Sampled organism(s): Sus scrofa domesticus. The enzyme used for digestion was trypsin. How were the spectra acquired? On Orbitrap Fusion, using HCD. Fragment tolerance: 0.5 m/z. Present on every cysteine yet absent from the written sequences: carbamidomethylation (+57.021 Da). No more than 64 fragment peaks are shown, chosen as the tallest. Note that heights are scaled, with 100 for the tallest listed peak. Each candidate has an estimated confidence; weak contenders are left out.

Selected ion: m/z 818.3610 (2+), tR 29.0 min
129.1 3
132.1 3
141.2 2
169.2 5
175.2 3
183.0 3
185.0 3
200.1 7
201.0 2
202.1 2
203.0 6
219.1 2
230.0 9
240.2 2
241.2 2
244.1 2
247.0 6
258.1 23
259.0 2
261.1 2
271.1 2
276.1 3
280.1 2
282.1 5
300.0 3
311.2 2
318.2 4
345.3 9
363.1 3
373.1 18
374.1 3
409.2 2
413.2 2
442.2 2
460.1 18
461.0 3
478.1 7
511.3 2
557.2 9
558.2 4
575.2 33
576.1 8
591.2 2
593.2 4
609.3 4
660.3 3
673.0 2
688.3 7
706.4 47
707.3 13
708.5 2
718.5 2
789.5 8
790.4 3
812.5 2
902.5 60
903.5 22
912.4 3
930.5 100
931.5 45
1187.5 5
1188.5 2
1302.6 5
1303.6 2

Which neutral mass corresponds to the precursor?
Computed: 1634.707 Da. Method: (m/z − 1.00728) × 2.

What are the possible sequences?
STRPCGSALPCDSDL
ID confidence: 99%

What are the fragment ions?
| m/z | ion |
|---|---|
| 930.5 | b9 |
| 902.5 | a9 |
| 706.4 | y6 |
| 931.5 | b9 isotope |
| 707.3 | y6 isotope |
| 345.3 | b3 |
| 789.5 | a8 |
| 688.3 | y6-18 |
| 247.0 | y2 |
| 1187.5 | b11 |
| 1302.6 | b12 |
| 609.3 | y5 |
| 132.1 | y1 |
| 912.4 | b9-18 |
| 1188.5 | b11 isotope |
| 442.2 | b4 |
| 1303.6 | b12 isotope |
| 591.2 | y5-18 |

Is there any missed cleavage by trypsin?
Zero missed sites.

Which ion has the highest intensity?
m/z 930.5 corresponds to b9, i.e. the first 9 residues (STRPCGSAL), charge 1+.

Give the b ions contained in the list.
b3, b4, b9, b11 and b12.

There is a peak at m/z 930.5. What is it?
m/z 930.5 is due to b9, that is, the first 9 residues (STRPCGSAL), charge 1+.